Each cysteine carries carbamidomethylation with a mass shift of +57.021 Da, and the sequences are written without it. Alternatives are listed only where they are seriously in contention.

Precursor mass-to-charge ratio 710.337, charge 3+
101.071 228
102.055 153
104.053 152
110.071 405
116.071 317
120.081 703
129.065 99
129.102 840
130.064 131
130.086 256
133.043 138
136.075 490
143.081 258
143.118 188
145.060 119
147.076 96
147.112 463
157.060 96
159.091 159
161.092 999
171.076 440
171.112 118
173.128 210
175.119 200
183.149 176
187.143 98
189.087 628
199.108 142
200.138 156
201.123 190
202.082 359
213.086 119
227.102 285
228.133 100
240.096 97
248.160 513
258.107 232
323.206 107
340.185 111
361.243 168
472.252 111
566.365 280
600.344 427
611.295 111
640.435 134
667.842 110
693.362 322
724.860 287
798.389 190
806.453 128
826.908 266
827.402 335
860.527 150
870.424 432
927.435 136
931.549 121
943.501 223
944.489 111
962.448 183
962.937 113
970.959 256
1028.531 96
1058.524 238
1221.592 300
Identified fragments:
mz,ion
147.112,y1 +K
248.160,y2 +T
361.243,y3 +L
693.362,y6 +SNM
806.453,y7 +L
943.501,y8 +H
472.252,y8(2+)
1058.524,y9 +D
1221.592,y10 +Y
611.295,y10(2+)
667.842,y11(2+) +L
724.860,y12(2+) +N
798.389,y13(2+) +F
826.908,y14(2+) +G
870.424,y15(2+) +S
927.435,y16(2+) +N
970.959,y17(2+) +S
189.087,b2 +TS
129.102,y1-H2O
130.086,y1-NH3
116.071,y2-NH3(2+)
962.448,y17-NH3(2+)
171.076,b2-H2O
258.107,b3-H2O
161.092,a2
145.060,int SG
173.128,int LS-CO
200.138,int NL-CO
201.123,int LS
202.082,int SN
228.133,int NL
104.053,imm. M
110.071,imm. H
120.081,imm. F
136.075,imm. Y
827.402,y14(2+) M+1
Putative IDs:
1. TSSNSGFNLYDHLSNMLTK, 0.99
Modified residues: none
Formula: C91H141N25O32S
Theoretical neutral mass: 2127.9895 Da
Explained intensity: 72%
Backbone bonds with an ion: 15 of 18
From protein: Radial spoke head protein 4 homolog A (RSPH4A, Q5TD94)
Protein's organism: Homo sapiens
Precursor neutral mass: 2127.989 Da
Order not fixed by the main ion series: T1-S2, S14-M16

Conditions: The analysed material came from Homo sapiens. Sample details: material: ejaculated spermatozoa. The digesting enzyme was trypsin. Peptide fragmentation: HCD.